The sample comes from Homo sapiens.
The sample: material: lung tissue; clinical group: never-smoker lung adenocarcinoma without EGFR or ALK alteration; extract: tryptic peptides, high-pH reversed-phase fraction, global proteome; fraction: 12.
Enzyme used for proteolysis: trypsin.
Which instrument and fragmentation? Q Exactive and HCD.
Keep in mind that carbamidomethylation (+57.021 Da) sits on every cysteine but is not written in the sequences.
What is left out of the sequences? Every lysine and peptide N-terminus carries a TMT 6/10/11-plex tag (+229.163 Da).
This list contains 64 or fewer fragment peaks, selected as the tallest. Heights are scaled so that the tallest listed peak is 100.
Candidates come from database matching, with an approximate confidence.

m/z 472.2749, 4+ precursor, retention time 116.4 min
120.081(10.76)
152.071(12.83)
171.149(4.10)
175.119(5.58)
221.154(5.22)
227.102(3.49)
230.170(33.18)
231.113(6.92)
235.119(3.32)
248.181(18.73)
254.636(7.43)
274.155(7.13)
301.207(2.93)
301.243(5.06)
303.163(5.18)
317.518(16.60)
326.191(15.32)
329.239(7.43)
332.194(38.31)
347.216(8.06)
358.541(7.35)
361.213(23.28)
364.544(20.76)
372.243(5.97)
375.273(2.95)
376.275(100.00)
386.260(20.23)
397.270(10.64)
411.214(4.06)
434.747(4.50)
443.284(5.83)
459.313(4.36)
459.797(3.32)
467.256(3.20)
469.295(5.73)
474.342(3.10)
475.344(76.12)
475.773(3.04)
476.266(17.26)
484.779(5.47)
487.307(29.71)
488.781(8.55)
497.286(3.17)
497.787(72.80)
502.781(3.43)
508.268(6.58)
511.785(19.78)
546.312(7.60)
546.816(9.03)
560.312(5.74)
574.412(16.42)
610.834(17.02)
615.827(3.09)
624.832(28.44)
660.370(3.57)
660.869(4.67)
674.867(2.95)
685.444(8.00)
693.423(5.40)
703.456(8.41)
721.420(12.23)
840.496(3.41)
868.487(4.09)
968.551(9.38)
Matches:
* VGTPHFM[+15.9949]APEVVK: 90%
Modifications: oxidation on M7; Elemental formula: C81[13C]8H142N18[15N]2O22S; Theoretical neutral mass: 1885.0537 Da; Protein's organism: Homo sapiens; Order not fixed by the main ion series: P4-H5, A8-P9
Fragment matches: 120.081 (Imm-F), 227.102 (int(PE)), 230.170 (cleaved tag), 235.119 (int(PH)), 301.243 (a(1)), 329.239 (b(1)), 361.213 (b(5)++), 376.275 (y(1)), 386.260 (b(2)), 434.747 (b(6)++), 459.313 (a(3)), 467.256 (y(10)+++), 469.295 (b(3)-H2O), 475.344 (y(2)), 487.307 (b(3)), 508.268 (b(7)++), 574.412 (y(3)), 685.444 (y(4)-H2O), 693.423 (a(5)), 703.456 (y(4)), 721.420 (b(5)), 840.496 (a(6)), 868.487 (b(6))